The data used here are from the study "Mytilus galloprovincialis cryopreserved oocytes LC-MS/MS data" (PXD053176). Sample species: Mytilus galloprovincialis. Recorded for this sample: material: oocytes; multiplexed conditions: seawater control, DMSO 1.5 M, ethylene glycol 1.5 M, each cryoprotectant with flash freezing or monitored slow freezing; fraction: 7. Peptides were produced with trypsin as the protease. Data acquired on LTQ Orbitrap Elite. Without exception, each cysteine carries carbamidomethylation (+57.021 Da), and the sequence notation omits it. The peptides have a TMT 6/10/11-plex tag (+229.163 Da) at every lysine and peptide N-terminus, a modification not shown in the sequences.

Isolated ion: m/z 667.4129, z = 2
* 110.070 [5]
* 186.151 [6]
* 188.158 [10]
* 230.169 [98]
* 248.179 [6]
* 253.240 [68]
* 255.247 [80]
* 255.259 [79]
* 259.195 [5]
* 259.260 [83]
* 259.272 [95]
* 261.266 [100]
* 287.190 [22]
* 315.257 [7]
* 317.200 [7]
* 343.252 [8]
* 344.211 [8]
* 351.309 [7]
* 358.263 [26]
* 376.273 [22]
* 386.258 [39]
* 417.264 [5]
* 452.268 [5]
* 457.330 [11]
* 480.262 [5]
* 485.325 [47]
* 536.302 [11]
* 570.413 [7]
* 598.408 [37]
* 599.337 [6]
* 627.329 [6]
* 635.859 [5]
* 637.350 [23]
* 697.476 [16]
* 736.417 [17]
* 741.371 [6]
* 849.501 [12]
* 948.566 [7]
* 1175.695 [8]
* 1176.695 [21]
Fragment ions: 230.169 = whole tag; 485.325 = b3+; 386.258 = b2+; 598.408 = b4+; 358.263 = a2+; 637.350 = y3+; 287.190 = b1+; 376.273 = y1+; 736.417 = y4+; 697.476 = b5+; 849.501 = y5+; 536.302 = y2+; 457.330 = a3+; 948.566 = y6+; 570.413 = a4+; 259.195 = a1+
Peptide: GVVIVTCK - firm, 99%
Mods: only the fixed ones; Calculated mass: 1332.8205 Da; Bonds covered: 7 of 7; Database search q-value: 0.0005; Residues whose order the peaks leave open: none